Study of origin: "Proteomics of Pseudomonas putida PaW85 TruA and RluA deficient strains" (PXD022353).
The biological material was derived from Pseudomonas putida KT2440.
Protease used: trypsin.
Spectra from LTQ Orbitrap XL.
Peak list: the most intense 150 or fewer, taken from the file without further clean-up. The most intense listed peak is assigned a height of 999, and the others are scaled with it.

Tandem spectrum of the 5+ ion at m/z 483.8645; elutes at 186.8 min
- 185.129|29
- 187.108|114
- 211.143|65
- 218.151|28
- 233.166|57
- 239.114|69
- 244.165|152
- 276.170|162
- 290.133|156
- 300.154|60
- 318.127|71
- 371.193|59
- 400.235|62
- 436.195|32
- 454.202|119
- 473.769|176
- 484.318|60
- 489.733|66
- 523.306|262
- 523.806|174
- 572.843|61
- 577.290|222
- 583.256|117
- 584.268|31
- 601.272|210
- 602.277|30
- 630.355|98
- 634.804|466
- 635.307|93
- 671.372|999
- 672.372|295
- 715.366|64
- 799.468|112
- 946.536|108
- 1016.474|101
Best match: AALGVDKIDSWDVVFKPENIAK, 90%
Mods: none | Formula: C111H175N27O33 | Error: +0.6 ppm | Intensity explained: 52% | Backbone bonds with an ion: 7 of 21 | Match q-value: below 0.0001 | Protein match: Spermidine/putrescine ABC transporter-periplasmic subunit (spuD, Q88CJ9) | Position in protein: 146-167 | Species: Pseudomonas putida | Neutral mass: 2414.286 Da
Assignments: y2 at 218.151, y6 at 671.372, y7 at 799.468, y7^2 at 400.235, y8 at 946.536, y8^2 at 473.769, y9^2 at 523.306, y10^2 at 572.843, y11^2 at 630.355, AL internal at 185.129, FK internal at 276.170, y9^2+i at 523.806, y6+i at 672.372